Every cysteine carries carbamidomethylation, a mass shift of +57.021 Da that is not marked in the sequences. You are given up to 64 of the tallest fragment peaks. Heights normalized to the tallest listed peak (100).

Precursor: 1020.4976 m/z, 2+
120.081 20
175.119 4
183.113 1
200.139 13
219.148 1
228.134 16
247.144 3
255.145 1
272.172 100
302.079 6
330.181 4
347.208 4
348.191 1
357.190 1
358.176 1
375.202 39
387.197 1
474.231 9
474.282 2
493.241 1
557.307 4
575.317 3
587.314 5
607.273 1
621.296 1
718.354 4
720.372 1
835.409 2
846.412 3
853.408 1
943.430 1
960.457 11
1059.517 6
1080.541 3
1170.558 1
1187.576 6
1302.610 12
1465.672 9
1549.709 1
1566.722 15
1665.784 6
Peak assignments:
175.119	y1 +R
272.172	y2 +P
387.197	y3 +D
474.231	y4 +S
587.314	y5 +I
718.354	y6 +M
846.412	y7 +Q
960.457	y8 +N
1059.517	y9 +V
1187.576	y10 +Q
1302.610	y11 +D
1465.672	y12 +Y
1566.722	y13 +T
1665.784	y14 +V
228.134	b2 +NL
375.202	b3 +F
575.317	b5 +VT
853.408	b7 +YD
1080.541	b9 +QV
255.145	y2-NH3
943.430	y8-NH3
1170.558	y10-NH3
357.190	b3-H2O
358.176	b3-NH3
557.307	b5-H2O
720.372	b6-H2O
200.139	a2
347.208	a3
219.148	int FV-CO
247.144	int FV
330.181	int FVT-H2O
348.191	int FVT
120.081	F immonium
Peptide matches:
  NLFVTYDQVNQMISDPR (near certain)
Mods: none; Monoisotopic mass: 2038.9782 Da; Mass error: +1.2 ppm; Intensity explained: 95%; Cleavages seen: 15 of 16; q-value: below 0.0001; Order not shown by the fragments: N1-L2

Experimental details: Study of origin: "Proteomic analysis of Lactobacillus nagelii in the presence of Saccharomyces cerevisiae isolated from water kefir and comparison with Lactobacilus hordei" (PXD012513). Recorded for this sample: organism: Liquorilactobacillus hordei; strain: TMW 1.1822; material: whole culture cells; treatment: none (single culture); time: 10 hour; medium: water kefir medium. Digestion: trypsin. Instrument used: Q Exactive HF. Fragmentation used: HCD.